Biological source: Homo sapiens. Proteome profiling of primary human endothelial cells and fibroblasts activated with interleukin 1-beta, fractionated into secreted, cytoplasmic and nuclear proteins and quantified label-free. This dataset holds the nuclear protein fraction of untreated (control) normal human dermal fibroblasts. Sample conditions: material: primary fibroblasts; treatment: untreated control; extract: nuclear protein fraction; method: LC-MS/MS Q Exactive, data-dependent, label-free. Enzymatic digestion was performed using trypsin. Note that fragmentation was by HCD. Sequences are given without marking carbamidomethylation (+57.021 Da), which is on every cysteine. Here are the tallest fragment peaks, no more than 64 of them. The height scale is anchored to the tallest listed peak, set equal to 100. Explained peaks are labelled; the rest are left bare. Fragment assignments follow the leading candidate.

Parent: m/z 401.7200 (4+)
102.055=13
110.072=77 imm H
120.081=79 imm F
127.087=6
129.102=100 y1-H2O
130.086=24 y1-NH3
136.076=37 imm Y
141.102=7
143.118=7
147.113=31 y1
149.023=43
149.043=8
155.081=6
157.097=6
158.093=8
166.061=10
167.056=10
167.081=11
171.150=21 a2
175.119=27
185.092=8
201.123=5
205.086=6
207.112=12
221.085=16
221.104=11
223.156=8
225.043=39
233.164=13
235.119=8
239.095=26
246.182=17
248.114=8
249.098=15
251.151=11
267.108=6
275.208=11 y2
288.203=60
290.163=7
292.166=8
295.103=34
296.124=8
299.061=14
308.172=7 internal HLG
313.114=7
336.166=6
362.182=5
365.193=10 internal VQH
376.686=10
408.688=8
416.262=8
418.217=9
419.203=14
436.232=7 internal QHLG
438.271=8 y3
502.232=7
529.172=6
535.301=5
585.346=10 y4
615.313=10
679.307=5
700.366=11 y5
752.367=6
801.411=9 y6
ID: VVQHLGPATDFYKK via the M+1 peak (confidence 0.80) or VVQ[Deamidated]HLGPATDFYKK (confidence 0.10)
A deamidated peptide is hard to tell from a heavier isotope of the unmodified one.
Protein: Protein transport protein Sec24B (SEC24B, O95487); Residues: 837-850; Observed mass: 1602.851 Da (M+1 peak)